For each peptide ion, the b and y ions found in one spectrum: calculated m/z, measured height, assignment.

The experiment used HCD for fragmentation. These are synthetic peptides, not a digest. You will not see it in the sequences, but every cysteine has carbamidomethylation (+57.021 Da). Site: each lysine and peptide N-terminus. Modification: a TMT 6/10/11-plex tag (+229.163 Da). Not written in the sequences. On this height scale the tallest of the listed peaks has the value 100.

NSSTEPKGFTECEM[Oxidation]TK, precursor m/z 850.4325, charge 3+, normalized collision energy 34
344.213 : 35 b1+
376.276 : 60 y1+
431.245 : 20 b2+
477.323 : 32 y2+
518.277 : 15 b3+
601.843 : 41 b7++
619.325 : 17 b4+
624.359 : 10 y3+
630.353 : 19 b8++
703.888 : 36 b9++
748.367 : 100 b5+
753.401 : 6 y4+
754.411 : 26 b10++
818.933 : 73 b11++
845.420 : 51 b6+
898.948 : 12 b12++
901.465 : 50 y11++
913.432 : 11 y5+
963.469 : 25 b13++
965.986 : 2 y12++
1016.510 : 3 y13++
1036.987 : 5 b14++
1042.475 : 5 y6+
1060.026 : 5 y14++
1103.542 : 8 y15++
1143.522 : 9 y7+
1347.612 : 3 y9+

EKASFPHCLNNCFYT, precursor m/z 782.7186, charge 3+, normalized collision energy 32
120.066 : 5 y1+
283.129 : 38 y2+
358.739 : 5 b2++
359.213 : 8 b1+
437.774 : 18 b4++
511.308 : 69 b5++
559.834 : 18 b6++
628.364 : 100 b7++
708.379 : 64 b8++
764.921 : 51 b9++
821.942 : 59 b10++
878.964 : 51 b11++
958.979 : 44 b12++
1021.608 : 21 b5+
1032.513 : 18 b13++

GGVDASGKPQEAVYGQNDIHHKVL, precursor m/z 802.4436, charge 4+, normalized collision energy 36
231.170 : 5 y2+
287.192 : 5 b1+
344.213 : 5 b2+
363.247 : 35 y4++
431.777 : 50 y5++
443.282 : 10 b3+
488.319 : 30 y6++
558.308 : 50 b4+
565.832 : 98 b8++
588.428 : 75 y3+
602.854 : 8 y8++
614.359 : 5 b9++
629.346 : 12 b5+
678.388 : 12 b10++
695.394 : 8 y10++
716.378 : 8 b6+
725.487 : 100 y4+
742.909 : 43 b11++
773.399 : 5 b7+
776.925 : 12 y11++
778.428 : 58 b12++
827.962 : 83 b13++
828.096 : 10 b20+++
862.546 : 32 y5+
873.782 : 12 b21+++
883.822 : 8 y20+++
909.494 : 35 b14++
938.004 : 18 b15++
974.194 : 5 y23+++
1002.034 : 18 b16++
1039.055 : 12 y16++
1059.055 : 8 b17++
1116.568 : 80 b18++
1130.657 : 10 b8+
1173.110 : 20 b19++

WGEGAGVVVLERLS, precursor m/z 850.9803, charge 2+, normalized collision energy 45
219.134 : 6 y2+
375.235 : 38 y3+
416.250 : 32 b1+
473.271 : 16 b2+
504.278 : 6 y4+
602.314 : 25 b3+
617.362 : 9 y5+
659.335 : 23 b4+
716.430 : 6 y6+
730.372 : 22 b5+
787.394 : 100 b6+
815.499 : 5 y7+
886.462 : 67 b7+
971.588 : 4 y9+
985.530 : 31 b8+
1042.625 : 2 y10+
1084.599 : 8 b9+
1099.647 : 13 y11+
1197.683 : 2 b10+
1228.690 : 1 y12+
1285.711 : 7 y13+
1326.725 : 2 b11+

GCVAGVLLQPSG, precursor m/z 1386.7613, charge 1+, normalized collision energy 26
546.291 : 4 b3+
617.328 : 7 b4+
674.349 : 4 b5+
773.418 : 25 b6+
886.502 : 28 b7+
999.586 : 41 b8+
1127.644 : 100 b9+
1311.729 : 3 b11+

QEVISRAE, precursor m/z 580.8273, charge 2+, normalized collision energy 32
148.060 : 7 y1+
219.098 : 23 y2+
358.229 : 26 b1+
375.199 : 6 y3+
462.231 : 5 y4+
471.782 : 100 b6++
487.271 : 36 b2+
507.301 : 34 b7++
575.315 : 15 y5+
586.340 : 43 b3+
674.383 : 32 y6+
699.424 : 42 b4+
786.456 : 12 b5+
803.426 : 30 y7+

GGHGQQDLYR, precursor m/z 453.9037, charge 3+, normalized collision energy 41
175.119 : 51 y1+
241.140 : 62 b3++
269.650 : 15 b4++
287.192 : 18 b1+
333.680 : 14 b5++
338.182 : 22 y2+
344.213 : 100 b2+
451.266 : 43 y3+
455.222 : 7 b7++
481.272 : 26 b3+
538.294 : 25 b4+
566.293 : 21 y4+
666.352 : 5 b5+
694.352 : 14 y5+
822.410 : 4 y6+
879.432 : 12 y7+

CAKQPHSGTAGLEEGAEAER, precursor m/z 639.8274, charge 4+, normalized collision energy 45
175.119 : 40 y1+
304.162 : 4 y2+
375.199 : 27 y3+
390.201 : 12 b1+
394.227 : 12 b6+++
409.752 : 48 b3++
423.238 : 11 b7+++
442.245 : 9 b8+++
461.238 : 9 b2+
473.781 : 100 b4++
475.927 : 7 b9+++
499.606 : 2 b10+++
504.241 : 13 y4+
505.234 : 3 y15+++
518.613 : 7 b11+++
522.307 : 4 b5++
575.278 : 9 y5+
590.837 : 22 b6++
632.300 : 42 y6+
634.353 : 7 b7++
662.863 : 9 b8++
713.387 : 4 b9++
748.906 : 5 b10++
761.342 : 24 y7+
777.417 : 11 b11++
818.496 : 4 b3+
890.385 : 19 y8+
946.554 : 8 b4+
1003.469 : 3 y9+
1060.491 : 8 y10+
1131.528 : 3 y11+

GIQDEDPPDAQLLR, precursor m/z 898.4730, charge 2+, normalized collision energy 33
175.119 : 9 y1+
287.192 : 7 b1+
288.203 : 2 y2+
400.276 : 10 b2+
401.287 : 2 y3+
528.334 : 6 b3+
529.346 : 2 y4+
600.383 : 32 y5+
643.361 : 17 b4+
715.410 : 3 y6+
772.404 : 6 b5+
812.462 : 1 y7+
887.431 : 90 b6+
909.515 : 100 y8+
1153.585 : 2 y10+
1196.563 : 4 b9+

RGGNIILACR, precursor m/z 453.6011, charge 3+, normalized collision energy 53
175.119 : 99 y1+
193.639 : 14 b1++
222.150 : 4 b2++
250.661 : 12 b3++
307.682 : 100 b4++
335.150 : 21 y2+
364.224 : 22 b5++
386.271 : 11 b1+
406.187 : 35 y3+
420.766 : 5 b6++
430.245 : 3 y7++
443.293 : 3 b2+
500.314 : 12 b3+
519.271 : 43 y4+
614.357 : 60 b4+
632.355 : 12 y5+
727.441 : 10 b5+
745.439 : 1 y6+
840.525 : 2 b6+
973.525 : 1 y9+